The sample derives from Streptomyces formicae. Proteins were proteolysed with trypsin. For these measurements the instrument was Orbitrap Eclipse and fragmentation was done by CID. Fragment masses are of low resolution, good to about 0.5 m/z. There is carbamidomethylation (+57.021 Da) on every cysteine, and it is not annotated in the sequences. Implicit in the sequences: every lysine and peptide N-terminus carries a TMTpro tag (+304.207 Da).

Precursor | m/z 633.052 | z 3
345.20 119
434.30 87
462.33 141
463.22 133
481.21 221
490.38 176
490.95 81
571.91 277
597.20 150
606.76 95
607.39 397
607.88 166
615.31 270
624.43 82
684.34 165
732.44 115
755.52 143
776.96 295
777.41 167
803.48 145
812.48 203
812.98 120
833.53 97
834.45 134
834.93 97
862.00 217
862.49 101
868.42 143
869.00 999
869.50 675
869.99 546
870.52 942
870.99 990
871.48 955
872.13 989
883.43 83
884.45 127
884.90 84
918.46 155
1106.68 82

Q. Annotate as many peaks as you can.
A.
345.20 → y3+ +AVR
684.34 → y6+ +PLE
755.52 → y7+ +A
918.46 → y8+ +Y
732.44 → y10++ +KL
434.30 → b1+ +E
490.38 → b3++ +KL
571.91 → b4++ +Y
607.39 → b5++ +A
776.96 → b8++ +PLE
812.48 → b9++ +A
862.00 → b10++ +V
803.48 → b9-H2O++

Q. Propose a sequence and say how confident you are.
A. {"EKLYAPLEAVR": 0.99}

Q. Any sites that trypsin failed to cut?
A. The peptide has 1, after K2.

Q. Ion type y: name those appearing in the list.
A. y3, y6, y7, y8 and y10.

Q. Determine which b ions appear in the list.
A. b1, b3, b4, b5, b8, b9 and b10.

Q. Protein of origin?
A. Large ribosomal subunit protein uL1 (rplA, A0A291QDL4), residues 17 to 27.